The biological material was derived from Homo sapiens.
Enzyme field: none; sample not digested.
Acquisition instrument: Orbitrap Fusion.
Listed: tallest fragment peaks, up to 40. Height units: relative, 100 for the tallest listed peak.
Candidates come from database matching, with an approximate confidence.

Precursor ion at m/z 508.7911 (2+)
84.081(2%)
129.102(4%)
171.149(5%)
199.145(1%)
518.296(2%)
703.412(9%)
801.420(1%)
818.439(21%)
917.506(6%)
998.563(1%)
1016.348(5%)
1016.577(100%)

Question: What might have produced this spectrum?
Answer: VVDGKERTL, near certain, 99%

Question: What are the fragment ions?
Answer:
- 518.296: y4+
- 703.412: y6+
- 818.439: y7+
- 917.506: y8+
- 199.145: b2+
- 171.149: a2+
- 1016.577: prec+
- 84.081: immonium K-NH3

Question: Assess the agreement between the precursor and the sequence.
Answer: m/z calculated: 508.7904. Resulting error: +1.4 ppm.

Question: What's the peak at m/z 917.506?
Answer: m/z 917.506: y8+, the last 8 residues (VDGKERTL), charge 1+.

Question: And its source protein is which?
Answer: RNA-splicing ligase RtcB homolog (RTCB, Q9Y3I0), residues 362 to 370.